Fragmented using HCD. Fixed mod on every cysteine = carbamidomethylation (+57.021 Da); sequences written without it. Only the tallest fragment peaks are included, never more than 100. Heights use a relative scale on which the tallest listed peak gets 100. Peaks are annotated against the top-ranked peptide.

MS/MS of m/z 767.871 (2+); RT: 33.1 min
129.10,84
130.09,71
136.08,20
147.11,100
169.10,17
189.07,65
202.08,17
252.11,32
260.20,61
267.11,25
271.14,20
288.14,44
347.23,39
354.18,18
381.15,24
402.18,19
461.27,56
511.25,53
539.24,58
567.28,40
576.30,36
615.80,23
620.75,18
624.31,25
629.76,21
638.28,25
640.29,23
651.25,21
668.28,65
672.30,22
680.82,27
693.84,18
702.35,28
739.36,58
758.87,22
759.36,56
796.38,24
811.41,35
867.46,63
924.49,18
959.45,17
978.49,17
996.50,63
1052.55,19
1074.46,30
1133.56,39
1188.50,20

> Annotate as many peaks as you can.
m/z 147.11: y1 +K
m/z 260.20: y2 +L
m/z 347.23: y3 +S
m/z 461.27: y4 +N
m/z 576.30: y5 +D
m/z 739.36: y6 +Y
m/z 867.46: y7 +K
m/z 996.50: y8 +E
m/z 1133.56: y9 +H
m/z 567.28: y9^2
m/z 624.31: y10^2 +N
m/z 702.35: y12^2 +GV
m/z 189.07: b2 +MG
m/z 288.14: b3 +V
m/z 402.18: b4 +N
m/z 539.24: b5 +H
m/z 668.28: b6 +E
m/z 796.38: b7 +K
m/z 959.45: b8 +Y
m/z 1074.46: b9 +D
m/z 1188.50: b10 +N
m/z 638.28: b11^2 +S
m/z 129.10: y1-H2O
m/z 130.09: y1-NH3
m/z 978.49: y8-H2O
m/z 615.80: y10-NH3^2
m/z 693.84: y12-NH3^2
m/z 651.25: b6-NH3
m/z 629.76: b11-NH3^2
m/z 511.25: a5
m/z 640.29: a6
m/z 758.87: precursor-H2O^2
m/z 759.36: precursor-NH3^2
m/z 202.08: internal-NS
m/z 252.11: internal-NH
m/z 267.11: internal-HE
m/z 271.14: internal-GVN
m/z 381.15: internal-NHE
m/z 136.08: Imm-Y

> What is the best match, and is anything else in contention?
MGVNHEKYDNSLK
Estimated confidence: 99%
Other candidates: none